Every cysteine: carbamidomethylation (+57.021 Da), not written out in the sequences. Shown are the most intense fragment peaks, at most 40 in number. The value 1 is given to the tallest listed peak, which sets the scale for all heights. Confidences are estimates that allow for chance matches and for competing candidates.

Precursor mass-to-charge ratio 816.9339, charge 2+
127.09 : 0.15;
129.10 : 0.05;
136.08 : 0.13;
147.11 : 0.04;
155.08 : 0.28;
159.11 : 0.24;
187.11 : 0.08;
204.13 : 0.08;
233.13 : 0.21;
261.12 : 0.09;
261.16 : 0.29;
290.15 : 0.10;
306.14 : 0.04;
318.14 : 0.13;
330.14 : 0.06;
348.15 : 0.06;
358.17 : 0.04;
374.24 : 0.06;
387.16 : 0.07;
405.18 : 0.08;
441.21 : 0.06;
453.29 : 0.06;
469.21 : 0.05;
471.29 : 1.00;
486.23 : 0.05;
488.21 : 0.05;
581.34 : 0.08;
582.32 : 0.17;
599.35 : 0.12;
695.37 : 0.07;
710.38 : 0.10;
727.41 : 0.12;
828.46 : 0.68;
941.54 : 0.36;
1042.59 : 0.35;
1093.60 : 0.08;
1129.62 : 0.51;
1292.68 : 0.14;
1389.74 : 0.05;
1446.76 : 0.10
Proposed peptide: SVGPYSTITQQPLGGK [0.99]
Mods: none | Molecular formula: C72H117N19O24 | Calculated monoisotopic mass: 1631.8519 Da | Share of listed intensity explained: 91% | Backbone bonds with an ion: 14 of 15 | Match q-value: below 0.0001 | From protein: DNA-directed RNA polymerase subunit beta (rpoB, Q8DS46) | Position in protein: 1048-1063 | Organism: Streptococcus mutans | Measured neutral mass: 1631.853 Da
Annotated peaks: 147.11 -> y1; 204.13 -> y2; 261.16 -> y3; 374.24 -> y4; 471.29 -> y5; 599.35 -> y6; 727.41 -> y7; 828.46 -> y8; 941.54 -> y9; 1042.59 -> y10; 1129.62 -> y11; 1292.68 -> y12; 1389.74 -> y13; 695.37 -> y13++; 1446.76 -> y14; 187.11 -> b2; 129.10 -> y1-H2O; 582.32 -> y6-NH3; 710.38 -> y7-NH3; 486.23 -> b5-H2O; 159.11 -> a2; 127.09 -> int(GP-CO); 155.08 -> int(GP); 233.13 -> int(PY-CO); 261.12 -> int(PY); 318.14 -> int(GPY); 330.14 -> int(PYS-H2O); 348.15 -> int(PYS); 358.17 -> int(TQQ); 405.18 -> int(GPYS); 136.08 -> immonium Y

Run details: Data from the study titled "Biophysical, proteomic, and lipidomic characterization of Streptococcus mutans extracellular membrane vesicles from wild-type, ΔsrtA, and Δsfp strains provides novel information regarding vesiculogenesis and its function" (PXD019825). Source organism: Streptococcus mutans serotype C. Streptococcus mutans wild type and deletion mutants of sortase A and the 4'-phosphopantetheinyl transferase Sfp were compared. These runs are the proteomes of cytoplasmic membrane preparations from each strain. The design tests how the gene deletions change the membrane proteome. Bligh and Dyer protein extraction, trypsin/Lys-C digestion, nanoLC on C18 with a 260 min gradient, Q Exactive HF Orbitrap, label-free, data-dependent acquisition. Conditions of this sample: material: cytoplasmic membrane; medium: Terleckyj defined medium; genotype: sfp deletion. Protein digestion was performed with trypsin. Instrument for these spectra: Q Exactive HF.